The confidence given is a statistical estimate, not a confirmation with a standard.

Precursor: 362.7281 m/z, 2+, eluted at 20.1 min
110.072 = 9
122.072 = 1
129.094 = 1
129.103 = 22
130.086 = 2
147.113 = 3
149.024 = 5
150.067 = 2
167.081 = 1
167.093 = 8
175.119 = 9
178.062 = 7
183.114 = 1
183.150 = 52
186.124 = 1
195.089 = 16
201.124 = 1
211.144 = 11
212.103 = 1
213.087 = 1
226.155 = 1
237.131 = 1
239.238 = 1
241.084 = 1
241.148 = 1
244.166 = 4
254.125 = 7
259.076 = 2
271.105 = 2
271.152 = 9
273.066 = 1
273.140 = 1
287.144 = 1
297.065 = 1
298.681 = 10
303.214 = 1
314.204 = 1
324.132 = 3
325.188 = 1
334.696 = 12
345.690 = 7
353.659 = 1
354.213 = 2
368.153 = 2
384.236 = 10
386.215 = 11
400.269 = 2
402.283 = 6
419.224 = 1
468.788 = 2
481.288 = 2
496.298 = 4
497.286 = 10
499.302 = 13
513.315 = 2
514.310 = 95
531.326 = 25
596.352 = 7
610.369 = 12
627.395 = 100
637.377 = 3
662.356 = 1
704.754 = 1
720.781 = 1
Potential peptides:
- PLNRPK (near certain)
Modifications: none
Matched intensity: 64%
Backbone bonds with an ion: 5 of 5
Neutral mass: 723.442 Da
Residues whose order the peaks leave open: none
Peak labels: 147.113 -> y1 +K | 244.166 -> y2 +P | 400.269 -> y3 +R | 514.310 -> y4 +N | 627.395 -> y5 +L | 314.204 -> y5^2 | 211.144 -> b2 +PL | 325.188 -> b3 +N | 481.288 -> b4 +R | 241.148 -> b4^2 | 129.103 -> y1-18 | 130.086 -> y1-17 | 226.155 -> y2-18 | 496.298 -> y4-18 | 497.286 -> y4-17 | 610.369 -> y5-17 | 183.150 -> a2 | 354.213 -> parent-17^2 | 271.152 -> int(NR) | 384.236 -> int(LNR)

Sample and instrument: Taxonomy: Homo sapiens. Protease: trypsin. How were the ions fragmented? By HCD.